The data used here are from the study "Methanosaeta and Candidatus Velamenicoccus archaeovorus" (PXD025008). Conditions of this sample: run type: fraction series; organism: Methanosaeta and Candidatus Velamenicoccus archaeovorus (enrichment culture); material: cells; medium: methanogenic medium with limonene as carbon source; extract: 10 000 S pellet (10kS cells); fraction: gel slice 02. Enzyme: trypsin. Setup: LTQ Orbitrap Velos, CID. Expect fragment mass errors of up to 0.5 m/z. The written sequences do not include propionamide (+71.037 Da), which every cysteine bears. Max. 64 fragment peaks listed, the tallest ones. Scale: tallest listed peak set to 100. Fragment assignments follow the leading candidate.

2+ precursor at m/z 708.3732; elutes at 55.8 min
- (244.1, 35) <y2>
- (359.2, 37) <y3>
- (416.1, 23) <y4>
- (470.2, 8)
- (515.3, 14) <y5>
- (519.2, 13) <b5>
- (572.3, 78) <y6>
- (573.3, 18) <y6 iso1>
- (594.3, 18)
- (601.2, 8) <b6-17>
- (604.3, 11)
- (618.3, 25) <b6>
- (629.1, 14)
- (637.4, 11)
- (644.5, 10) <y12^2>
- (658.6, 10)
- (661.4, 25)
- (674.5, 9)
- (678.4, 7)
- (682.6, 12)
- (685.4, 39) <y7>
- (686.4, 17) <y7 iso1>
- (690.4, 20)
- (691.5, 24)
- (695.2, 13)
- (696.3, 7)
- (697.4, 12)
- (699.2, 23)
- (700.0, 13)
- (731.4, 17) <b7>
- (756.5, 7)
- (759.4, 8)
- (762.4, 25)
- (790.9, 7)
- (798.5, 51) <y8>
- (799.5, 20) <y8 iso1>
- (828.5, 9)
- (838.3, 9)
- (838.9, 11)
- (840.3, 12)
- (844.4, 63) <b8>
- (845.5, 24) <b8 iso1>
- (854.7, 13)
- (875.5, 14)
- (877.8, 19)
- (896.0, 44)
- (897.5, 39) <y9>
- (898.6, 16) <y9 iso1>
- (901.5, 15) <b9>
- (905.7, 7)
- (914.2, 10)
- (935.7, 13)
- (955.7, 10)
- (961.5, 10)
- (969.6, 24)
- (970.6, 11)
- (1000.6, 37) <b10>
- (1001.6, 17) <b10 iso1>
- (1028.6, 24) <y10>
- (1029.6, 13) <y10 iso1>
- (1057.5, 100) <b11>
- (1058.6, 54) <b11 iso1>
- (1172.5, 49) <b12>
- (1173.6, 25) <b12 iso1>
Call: AGMQMVILGVGDPK
Estimated probability: 99%
PTMs: none
Molecular formula: C61H106N16O18S2
Theoretical neutral mass: 1414.7312 Da
Precursor mass error: +0.4 ppm
Explained intensity: 64%
Cleavages seen: 10 of 13
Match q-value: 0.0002
Observed mass: 1414.732 Da